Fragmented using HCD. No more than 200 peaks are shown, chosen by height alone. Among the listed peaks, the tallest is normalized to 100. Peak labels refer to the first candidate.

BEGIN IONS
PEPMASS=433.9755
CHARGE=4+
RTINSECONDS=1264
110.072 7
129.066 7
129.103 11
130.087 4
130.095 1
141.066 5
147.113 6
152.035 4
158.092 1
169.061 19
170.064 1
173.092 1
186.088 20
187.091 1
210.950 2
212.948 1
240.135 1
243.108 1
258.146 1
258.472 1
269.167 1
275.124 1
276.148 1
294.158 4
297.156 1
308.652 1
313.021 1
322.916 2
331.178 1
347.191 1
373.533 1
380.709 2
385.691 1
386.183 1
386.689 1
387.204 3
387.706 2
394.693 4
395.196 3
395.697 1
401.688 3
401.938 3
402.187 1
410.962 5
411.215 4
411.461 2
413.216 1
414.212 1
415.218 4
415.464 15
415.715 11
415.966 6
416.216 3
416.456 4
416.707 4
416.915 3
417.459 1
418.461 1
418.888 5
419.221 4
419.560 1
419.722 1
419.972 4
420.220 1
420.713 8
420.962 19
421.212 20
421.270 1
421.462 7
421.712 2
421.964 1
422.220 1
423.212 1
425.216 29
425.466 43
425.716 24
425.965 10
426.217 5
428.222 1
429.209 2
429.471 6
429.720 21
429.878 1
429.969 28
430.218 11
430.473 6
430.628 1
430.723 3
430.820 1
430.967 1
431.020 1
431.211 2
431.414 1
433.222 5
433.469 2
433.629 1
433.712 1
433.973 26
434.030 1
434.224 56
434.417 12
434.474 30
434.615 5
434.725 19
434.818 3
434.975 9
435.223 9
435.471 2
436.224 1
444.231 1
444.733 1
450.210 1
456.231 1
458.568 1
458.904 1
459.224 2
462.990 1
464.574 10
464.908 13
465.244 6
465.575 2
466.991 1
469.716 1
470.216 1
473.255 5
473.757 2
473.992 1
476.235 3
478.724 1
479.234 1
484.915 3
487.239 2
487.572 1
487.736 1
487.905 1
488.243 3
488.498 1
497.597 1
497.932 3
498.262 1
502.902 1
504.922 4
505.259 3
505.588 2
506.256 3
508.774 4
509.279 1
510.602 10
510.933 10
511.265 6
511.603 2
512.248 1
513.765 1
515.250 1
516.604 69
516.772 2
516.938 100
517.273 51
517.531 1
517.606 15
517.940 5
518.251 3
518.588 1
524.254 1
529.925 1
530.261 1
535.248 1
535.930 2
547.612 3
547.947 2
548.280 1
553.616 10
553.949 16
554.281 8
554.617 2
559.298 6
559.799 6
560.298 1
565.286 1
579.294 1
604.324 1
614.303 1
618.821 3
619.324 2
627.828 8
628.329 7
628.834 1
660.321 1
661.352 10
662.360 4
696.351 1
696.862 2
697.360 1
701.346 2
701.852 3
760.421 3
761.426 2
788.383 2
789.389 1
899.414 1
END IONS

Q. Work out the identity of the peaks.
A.
110.072 immonium H
129.103 y1-H2O
130.087 y1-NH3
147.113 y1
158.092 a2
169.061 b2-NH3
170.064 b2-NH3 M+1
186.088 b2
187.091 b2 M+1
243.108 b3
258.146 y2-H2O
294.158 y5-NH3++
308.652 b6++
331.178 y6++
347.191 y3
385.691 b8-H2O++
386.183 b8-NH3++
387.706 y15++++
394.693 b8++
395.196 b8++ M+1
395.697 b8++ M+2
418.888 y12+++
419.221 y12+++ M+1
419.722 y16++++
429.471 precursor-H2O++++
429.720 precursor-NH3++++
429.969 precursor-NH3++++ M+1
430.218 precursor-NH3++++ M+2
430.473 precursor-NH3++++ M+3
433.973 precursor++++
464.574 y13+++
464.908 y13+++ M+1
465.244 y13+++ M+2
465.575 y13+++ M+3
473.255 y9++
473.757 y9++ M+1
476.235 y4
478.724 b10-NH3++
479.234 b5
487.239 b10++
497.597 y14+++
508.774 y10++
509.279 y10++ M+1
516.604 y15+++
516.938 y15+++ M+1
517.273 y15+++ M+2
517.606 y15+++ M+3
559.298 y11++
559.799 y11++ M+1
560.298 y11++ M+2
565.286 b12++
618.821 y12-H2O++
619.324 y12-H2O++ M+1
627.828 y12++
628.329 y12++ M+1
628.834 y12++ M+2
661.352 y6
662.360 y6 M+1
696.351 y13++
760.421 y7
761.426 y7 M+1
788.383 b8
789.389 b8 M+1

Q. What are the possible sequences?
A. GQGVHHTAGQVGKEAEK
Posterior probability: 99%